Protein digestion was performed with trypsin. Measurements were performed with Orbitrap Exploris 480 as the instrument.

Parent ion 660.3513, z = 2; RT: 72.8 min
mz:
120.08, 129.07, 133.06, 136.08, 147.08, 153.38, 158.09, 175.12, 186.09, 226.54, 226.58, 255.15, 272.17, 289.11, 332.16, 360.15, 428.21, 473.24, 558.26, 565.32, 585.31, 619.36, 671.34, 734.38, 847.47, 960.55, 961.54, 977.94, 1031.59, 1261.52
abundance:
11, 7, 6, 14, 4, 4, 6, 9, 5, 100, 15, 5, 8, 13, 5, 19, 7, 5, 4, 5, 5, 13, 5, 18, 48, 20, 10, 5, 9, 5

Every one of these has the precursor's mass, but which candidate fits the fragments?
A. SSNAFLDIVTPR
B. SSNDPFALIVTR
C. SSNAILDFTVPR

C: SSNAILDFTVPR. Matching b and y ions: 6 for A, 3 for B and 10 for C.

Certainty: very strong, 99%
Identified fragments: 120.08: imm F; 147.08: a2; 158.09: y1-NH3; 175.12: y1; 186.09: internal NA; 255.15: y2-NH3; 272.17: y2; 289.11: b3; 332.16: a4; 360.15: b4; 473.24: b5; 619.36: y5; 734.38: y6; 847.47: y7; 960.55: y8; 1031.59: y9